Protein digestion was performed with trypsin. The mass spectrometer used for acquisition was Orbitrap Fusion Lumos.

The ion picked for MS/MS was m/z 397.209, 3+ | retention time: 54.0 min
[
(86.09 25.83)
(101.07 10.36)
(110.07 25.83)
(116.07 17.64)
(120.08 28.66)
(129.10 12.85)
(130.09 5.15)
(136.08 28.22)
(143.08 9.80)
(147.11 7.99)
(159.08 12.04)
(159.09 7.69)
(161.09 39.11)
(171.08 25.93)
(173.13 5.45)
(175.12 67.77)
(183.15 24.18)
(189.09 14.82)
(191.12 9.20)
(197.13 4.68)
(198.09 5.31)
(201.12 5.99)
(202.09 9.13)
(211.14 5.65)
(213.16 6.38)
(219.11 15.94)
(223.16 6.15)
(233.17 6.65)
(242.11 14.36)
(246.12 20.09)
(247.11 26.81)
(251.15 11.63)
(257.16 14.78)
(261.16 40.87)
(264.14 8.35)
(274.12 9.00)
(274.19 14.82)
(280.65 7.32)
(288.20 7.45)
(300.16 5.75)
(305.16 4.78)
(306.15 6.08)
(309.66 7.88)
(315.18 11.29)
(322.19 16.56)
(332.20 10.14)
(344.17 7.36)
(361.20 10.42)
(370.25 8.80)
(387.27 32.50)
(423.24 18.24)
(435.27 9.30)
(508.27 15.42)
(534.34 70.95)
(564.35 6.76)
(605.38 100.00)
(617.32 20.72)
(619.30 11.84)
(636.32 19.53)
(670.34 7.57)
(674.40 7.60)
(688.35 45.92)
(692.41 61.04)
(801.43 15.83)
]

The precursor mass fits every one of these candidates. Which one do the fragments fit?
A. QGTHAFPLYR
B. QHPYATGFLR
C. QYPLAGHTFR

C; QYPLAGHTFR.

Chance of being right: 0.99
Peak identities:
m/z 175.12: y1
m/z 322.19: y2
m/z 423.24: y3
m/z 280.65: y4++
m/z 617.32: y5
m/z 688.35: y6
m/z 801.43: y7
m/z 305.16: y2-NH3
m/z 300.16: y5-H2O++
m/z 670.34: y6-H2O
m/z 274.12: b2-H2O
m/z 101.07: a1
m/z 264.14: a2
m/z 110.07: immonium H
m/z 120.08: immonium F
m/z 136.08: immonium Y
Probable second peptide in the scan: TSAFLVR (2+), giving b2 189.09, y2 274.19, y3 387.27, y4 534.34, y5 605.38, y6 692.41